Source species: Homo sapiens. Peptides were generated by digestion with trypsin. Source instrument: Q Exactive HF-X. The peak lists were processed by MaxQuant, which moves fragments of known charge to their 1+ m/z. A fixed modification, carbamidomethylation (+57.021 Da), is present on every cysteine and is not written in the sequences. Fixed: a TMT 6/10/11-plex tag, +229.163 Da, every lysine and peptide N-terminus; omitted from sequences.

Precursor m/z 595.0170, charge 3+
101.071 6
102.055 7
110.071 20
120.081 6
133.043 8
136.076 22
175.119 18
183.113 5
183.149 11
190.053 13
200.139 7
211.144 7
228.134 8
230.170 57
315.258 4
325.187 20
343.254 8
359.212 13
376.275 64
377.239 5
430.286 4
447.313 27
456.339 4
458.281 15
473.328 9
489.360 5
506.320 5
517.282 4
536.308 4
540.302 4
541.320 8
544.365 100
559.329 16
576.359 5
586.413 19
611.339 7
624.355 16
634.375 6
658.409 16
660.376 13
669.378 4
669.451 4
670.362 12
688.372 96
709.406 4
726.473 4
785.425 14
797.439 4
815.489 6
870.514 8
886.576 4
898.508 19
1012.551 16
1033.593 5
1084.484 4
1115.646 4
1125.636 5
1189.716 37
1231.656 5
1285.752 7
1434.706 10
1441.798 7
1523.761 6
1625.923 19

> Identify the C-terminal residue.
Lysine, i.e. K.

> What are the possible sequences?
EVTEPLNLNPAK
Posterior probability: 0.99

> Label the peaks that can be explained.
m/z 102.055: imm. E
m/z 183.149: internal-PL-CO
m/z 200.139: internal-LN-CO
m/z 211.144: internal-PL
m/z 228.134: internal-LN
m/z 230.170: whole tag
m/z 325.187: internal-PLN
m/z 359.212: b_1
m/z 376.275: y_1
m/z 430.286: a_2
m/z 447.313: y_2
m/z 458.281: b_2
m/z 541.320: b_3-H2O
m/z 544.365: y_3
m/z 559.329: b_3
m/z 658.409: y_4
m/z 660.376: a_4
m/z 670.362: b_4-H2O
m/z 688.372: b_4
m/z 785.425: b_5
m/z 870.514: a_6
m/z 898.508: b_6
m/z 1012.551: b_7
m/z 1125.636: b_8

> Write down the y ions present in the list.
y1, y2, y3 and y4.

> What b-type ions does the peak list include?
b1, b2, b3, b4, b5, b6, b7 and b8.

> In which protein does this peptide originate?
N-acylneuraminate cytidylyltransferase (CMAS, Q8NFW8), residues 189 to 200.

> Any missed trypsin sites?
Missed sites: 0.